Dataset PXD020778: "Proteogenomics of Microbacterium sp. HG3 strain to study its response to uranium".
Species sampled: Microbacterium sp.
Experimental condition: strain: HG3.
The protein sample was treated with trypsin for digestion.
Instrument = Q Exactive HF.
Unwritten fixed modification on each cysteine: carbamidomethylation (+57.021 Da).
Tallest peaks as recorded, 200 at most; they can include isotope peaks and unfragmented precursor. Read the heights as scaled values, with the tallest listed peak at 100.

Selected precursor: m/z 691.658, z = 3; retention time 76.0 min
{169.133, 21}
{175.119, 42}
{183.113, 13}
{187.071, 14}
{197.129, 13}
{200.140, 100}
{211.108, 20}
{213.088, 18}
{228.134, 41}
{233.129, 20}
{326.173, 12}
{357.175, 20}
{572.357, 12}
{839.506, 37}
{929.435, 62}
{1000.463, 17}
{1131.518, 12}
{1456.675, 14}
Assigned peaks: 200.140 [a2], 211.108 [b2-NH3], 213.088 [int. PD], 228.134 [b2], 326.173 [int. PDL], 357.175 [b3], 929.435 [y7], 1000.463 [y8], 1131.518 [y9], 1456.675 [y12]
Sequences that fit:
#1 NLEPYPDLMAPCWTTHK (prob. 0.90)
Mods: only the fixed ones; Theoretical neutral mass: 2071.9496 Da; Matched intensity: 65%; Backbone bonds with an ion: 6 of 16; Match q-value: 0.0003; Precursor neutral mass: 2071.952 Da; Residues whose order the peaks leave open: N1-L2, P4-Y5, P6-L8, P11-K17